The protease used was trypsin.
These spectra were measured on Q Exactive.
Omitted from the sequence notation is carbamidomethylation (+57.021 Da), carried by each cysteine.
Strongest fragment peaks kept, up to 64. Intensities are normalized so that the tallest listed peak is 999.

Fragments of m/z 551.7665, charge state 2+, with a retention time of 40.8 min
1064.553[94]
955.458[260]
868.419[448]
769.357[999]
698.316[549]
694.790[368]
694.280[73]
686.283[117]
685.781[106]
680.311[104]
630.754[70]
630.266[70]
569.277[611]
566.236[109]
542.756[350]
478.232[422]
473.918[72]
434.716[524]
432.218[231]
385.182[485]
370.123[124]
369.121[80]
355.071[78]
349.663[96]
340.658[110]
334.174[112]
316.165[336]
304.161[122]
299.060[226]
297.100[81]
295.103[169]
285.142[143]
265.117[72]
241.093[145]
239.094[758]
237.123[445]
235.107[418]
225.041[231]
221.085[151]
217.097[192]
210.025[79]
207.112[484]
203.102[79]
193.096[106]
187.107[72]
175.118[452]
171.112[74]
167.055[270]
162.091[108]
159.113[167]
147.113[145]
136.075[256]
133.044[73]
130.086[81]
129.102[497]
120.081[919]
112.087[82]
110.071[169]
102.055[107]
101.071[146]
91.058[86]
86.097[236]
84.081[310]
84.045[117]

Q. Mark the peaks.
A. 175.12 is y1; 304.16 is y2; 432.22 is y3; 569.28 is y4; 285.14 is y4^2+; 698.32 is y5; 349.66 is y5^2+; 769.36 is y6; 385.18 is y6^2+; 868.42 is y7; 434.72 is y7^2+; 955.46 is y8; 478.23 is y8^2+; 235.11 is b2; 334.17 is b3; 680.31 is y5-H2O; 340.66 is y5-H2O^2+; 217.10 is b2-H2O; 316.17 is b3-H2O; 207.11 is a2; 542.76 is prec-H2O^2+; 159.11 is int. SV-CO; 171.11 is int. VA; 187.11 is int. SV; 84.05 is immonium E-H2O; 101.07 is immonium Q; 102.06 is immonium E; 110.07 is immonium H; 112.09 is immonium R-NH3; 120.08 is immonium F

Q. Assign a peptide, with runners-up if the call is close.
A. FSVAEHQER
Confidence in the match: confident, 99%